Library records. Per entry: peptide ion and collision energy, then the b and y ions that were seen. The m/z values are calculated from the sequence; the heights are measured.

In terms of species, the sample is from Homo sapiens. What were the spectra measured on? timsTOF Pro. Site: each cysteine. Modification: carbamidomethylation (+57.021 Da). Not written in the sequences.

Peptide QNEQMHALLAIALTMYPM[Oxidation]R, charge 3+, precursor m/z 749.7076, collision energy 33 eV
384.658:904 = b6^2
464.225:853 = y7^2
568.779:926 = b10^2
713.311:441 = y5
814.359:493 = y6
833.426:448 = b15^2
927.443:265 = y7
938.486:544 = y16^2
952.431:1000 = b8
998.480:198 = y8
1111.564:338 = y9

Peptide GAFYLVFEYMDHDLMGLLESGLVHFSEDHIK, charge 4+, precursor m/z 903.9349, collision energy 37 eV
276.134:769 = b3
439.198:706 = b4
552.282:783 = b5
556.280:1000 = y9^2
651.350:545 = b6
684.849:972 = y12^2
749.370:993 = y13^2
794.842:539 = b13^2
805.912:699 = y14^2
890.965:665 = y16^2
927.461:77 = b8
956.485:594 = y17^2
1111.553:329 = y9

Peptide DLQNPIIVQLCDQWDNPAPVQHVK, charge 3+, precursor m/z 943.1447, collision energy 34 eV
357.177:545 = b3
471.220:704 = b4
568.273:435 = b5
681.357:352 = b6
893.509:269 = b8
967.963:1000 = y16^2
989.553:552 = y9
1017.497:752 = y17^2
1074.039:793 = y18^2
1130.581:689 = y19^2
1179.107:676 = y20^2
1236.129:600 = y21^2

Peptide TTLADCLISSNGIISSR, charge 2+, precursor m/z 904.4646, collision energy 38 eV
349.183:1000 = y3
387.224:291 = b4
462.267:153 = y4
502.251:500 = b5
632.373:198 = y6
662.281:280 = b6
746.416:179 = y7
775.365:299 = b7
833.448:392 = y8
888.450:272 = b8
920.480:399 = y9
1033.564:194 = y10
1176.557:34 = b11

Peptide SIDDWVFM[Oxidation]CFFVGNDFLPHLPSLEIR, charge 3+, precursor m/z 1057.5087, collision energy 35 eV
431.177:690 = b4
617.257:929 = b5
661.385:682 = y11^2
716.325:1000 = b6
863.393:549 = b7

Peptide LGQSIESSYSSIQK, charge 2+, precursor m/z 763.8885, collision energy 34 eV
386.203:407 = b4
628.330:974 = b6
715.362:1000 = b7
725.383:265 = y6
812.415:575 = y7
899.447:734 = y8
1028.490:451 = y9
1052.490:708 = b10
1141.573:97 = y10
1228.606:496 = y11

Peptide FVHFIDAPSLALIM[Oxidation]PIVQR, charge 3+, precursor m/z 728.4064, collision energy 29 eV
306.695:451 = y5^2
380.213:359 = y6^2
384.203:306 = b3
402.246:587 = y3
436.755:607 = y7^2
464.240:811 = b8^2
493.297:553 = y8^2
507.756:495 = b9^2
515.330:539 = y4
528.815:548 = y9^2
564.298:384 = b10^2
599.816:398 = b11^2
612.383:1000 = y5
644.355:219 = b5
656.358:801 = b12^2
712.900:311 = b13^2
759.382:539 = b6
759.418:456 = y6
786.418:432 = b14^2
830.420:359 = b7
834.945:665 = b15^2
872.502:325 = y7
941.021:214 = b17^2
985.586:345 = y8
1014.504:320 = b9
1018.572:112 = y18^2
1056.623:228 = y9
1127.588:112 = b10
1198.625:267 = b11
1311.710:233 = b12

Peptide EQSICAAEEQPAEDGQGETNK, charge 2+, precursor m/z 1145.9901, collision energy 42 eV
258.108:554 = b2
345.140:669 = b3
458.225:366 = b4
548.267:147 = y5
676.326:196 = y6
689.292:228 = b6
733.348:509 = y7
848.374:397 = y8
889.372:241 = b8
977.417:339 = y9
1018.415:170 = b9
1048.454:388 = y10
1145.507:750 = y11
1146.473:1000 = b10
1273.566:245 = y12
1402.608:245 = y13
1531.651:451 = y14

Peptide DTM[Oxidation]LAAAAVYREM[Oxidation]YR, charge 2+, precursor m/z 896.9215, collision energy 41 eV
477.201:403 = b4
548.238:726 = b5
619.276:347 = b6
690.313:218 = b7
1103.530:1000 = y8
1174.567:484 = y9
1245.604:444 = y10

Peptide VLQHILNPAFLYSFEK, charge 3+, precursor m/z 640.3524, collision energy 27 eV
409.748:479 = b7^2
478.277:272 = b4
493.793:982 = b9^2
510.256:509 = y4
551.284:935 = y9^2
591.361:290 = b5
673.319:1000 = y5
704.445:692 = b6
705.401:337 = b12^2
786.403:296 = y6
818.488:385 = b7
853.949:651 = y14^2
933.472:136 = y7
986.578:308 = b9
1004.509:308 = y8
1101.562:302 = y9

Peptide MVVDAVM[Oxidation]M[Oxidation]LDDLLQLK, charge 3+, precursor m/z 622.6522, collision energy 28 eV
501.340:432 = y4
615.317:394 = b6
626.320:886 = y10^2
675.854:1000 = y11^2
729.451:462 = y6
844.477:447 = y7
957.562:523 = y8
1104.597:242 = y9

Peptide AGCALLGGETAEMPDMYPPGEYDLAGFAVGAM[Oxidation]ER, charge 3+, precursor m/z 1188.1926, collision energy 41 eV
451.197:583 = y3
569.290:53 = y11^2
579.255:341 = y5
678.324:300 = y6
749.361:376 = y7
829.387:259 = b9
849.893:282 = y16^2
896.429:465 = y8
898.420:1000 = y17^2
953.451:406 = y9
1001.472:447 = b11
1151.511:535 = y21^2
1261.555:124 = b13

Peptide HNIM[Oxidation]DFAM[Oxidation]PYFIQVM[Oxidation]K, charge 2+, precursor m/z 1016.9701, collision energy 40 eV
294.148:1000 = y2
512.229:678 = b4
521.275:771 = y4
627.255:729 = b5
992.396:203 = b8

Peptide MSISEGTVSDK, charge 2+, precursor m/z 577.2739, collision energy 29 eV
219.080:524 = b2
262.140:295 = y2
349.172:645 = y3
419.196:738 = b4
448.240:306 = y4
549.288:503 = y5
606.309:727 = y6
735.352:519 = y7
805.376:634 = b8
822.384:1000 = y8
935.468:760 = y9
1022.500:634 = y10